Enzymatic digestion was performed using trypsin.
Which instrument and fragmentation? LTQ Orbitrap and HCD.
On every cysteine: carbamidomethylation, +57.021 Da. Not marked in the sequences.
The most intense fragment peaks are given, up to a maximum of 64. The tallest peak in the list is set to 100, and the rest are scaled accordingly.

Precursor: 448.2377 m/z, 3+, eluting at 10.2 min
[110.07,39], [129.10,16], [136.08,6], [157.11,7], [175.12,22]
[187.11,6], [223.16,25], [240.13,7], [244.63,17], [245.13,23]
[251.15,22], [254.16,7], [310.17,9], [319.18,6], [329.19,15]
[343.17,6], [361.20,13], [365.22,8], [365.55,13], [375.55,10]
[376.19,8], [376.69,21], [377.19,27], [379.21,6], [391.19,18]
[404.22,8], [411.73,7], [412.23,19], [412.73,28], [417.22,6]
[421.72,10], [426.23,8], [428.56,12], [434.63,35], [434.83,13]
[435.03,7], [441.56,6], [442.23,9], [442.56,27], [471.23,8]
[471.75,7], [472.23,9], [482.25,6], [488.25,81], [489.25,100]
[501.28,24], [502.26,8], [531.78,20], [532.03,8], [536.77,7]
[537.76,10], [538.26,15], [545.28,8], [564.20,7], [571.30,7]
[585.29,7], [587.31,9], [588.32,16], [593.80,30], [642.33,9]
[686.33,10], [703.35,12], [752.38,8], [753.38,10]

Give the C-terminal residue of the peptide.
Arginine (R)

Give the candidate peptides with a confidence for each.
RPGPYDRPGTAR, 99%

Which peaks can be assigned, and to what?
136.08: Y immonium
157.11: y1-H2O
175.12: y1
254.16: b2
329.19: y6^2
404.22: y4
412.23: int(RPGT)
421.72: b7^2
442.23: precursor-H2O^3
442.56: precursor-NH3^3
501.28: y5
545.28: y10^2
571.30: b5
585.29: y11-NH3^2
593.80: y11^2
686.33: b6